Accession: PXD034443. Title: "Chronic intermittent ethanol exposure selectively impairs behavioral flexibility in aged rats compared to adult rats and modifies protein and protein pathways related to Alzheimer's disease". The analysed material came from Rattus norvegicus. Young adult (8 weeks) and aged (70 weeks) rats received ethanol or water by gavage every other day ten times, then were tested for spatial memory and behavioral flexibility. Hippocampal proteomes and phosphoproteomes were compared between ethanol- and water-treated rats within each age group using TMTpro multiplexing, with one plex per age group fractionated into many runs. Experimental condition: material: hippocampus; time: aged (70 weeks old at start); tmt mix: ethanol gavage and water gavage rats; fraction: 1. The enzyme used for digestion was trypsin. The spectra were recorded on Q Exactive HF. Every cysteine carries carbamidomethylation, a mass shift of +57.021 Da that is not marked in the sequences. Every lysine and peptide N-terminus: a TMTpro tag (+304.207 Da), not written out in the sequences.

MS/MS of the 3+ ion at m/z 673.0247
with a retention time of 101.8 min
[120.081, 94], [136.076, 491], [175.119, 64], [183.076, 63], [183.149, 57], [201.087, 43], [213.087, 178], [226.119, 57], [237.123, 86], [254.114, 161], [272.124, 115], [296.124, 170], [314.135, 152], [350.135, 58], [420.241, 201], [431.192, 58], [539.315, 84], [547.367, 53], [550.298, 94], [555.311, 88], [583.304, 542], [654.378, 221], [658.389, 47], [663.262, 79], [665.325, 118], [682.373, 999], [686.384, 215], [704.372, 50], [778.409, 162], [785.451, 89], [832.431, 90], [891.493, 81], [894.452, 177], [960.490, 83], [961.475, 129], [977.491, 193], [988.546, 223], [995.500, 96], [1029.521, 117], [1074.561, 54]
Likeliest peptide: FSFVEDPLIDFEVR
Match confidence: 99%
PTMs: only the fixed ones
Elemental formula: C89[13C]7H142N18[15N]2O27
Theoretical neutral mass: 2016.0529 Da
Precursor error: -0.3 ppm
Bond coverage: 9 of 13
Protein: PDZ domain-containing protein 8 (Pdzd8, D3ZXY2)
Position in protein: 242-255
Species: Rattus norvegicus
Neutral mass: 2016.052 Da
Fragment assignments:
[120.081, 94] "imm F", [136.076, 491] "?", [175.119, 64] "y1", [183.076, 63] "?", [183.149, 57] "?", [201.087, 43] "?", [213.087, 178] "?", [226.119, 57] "?", [237.123, 86] "?", [254.114, 161] "?", [272.124, 115] "?", [296.124, 170] "?", [314.135, 152] "?", [350.135, 58] "?", [420.241, 201] "?", [431.192, 58] "?", [539.315, 84] "b2", [547.367, 53] "?", [550.298, 94] "y4", [555.311, 88] "?", [583.304, 542] "?", [654.378, 221] "?", [658.389, 47] "a3", [663.262, 79] "?", [665.325, 118] "y5", [682.373, 999] "?", [686.384, 215] "b3", [704.372, 50] "?", [778.409, 162] "y6", [785.451, 89] "b4", [832.431, 90] "?", [891.493, 81] "y7", [894.452, 177] "?", [960.490, 83] "?", [961.475, 129] "?", [977.491, 193] "?", [988.546, 223] "y8", [995.500, 96] "?", [1029.521, 117] "b6", [1074.561, 54] "?"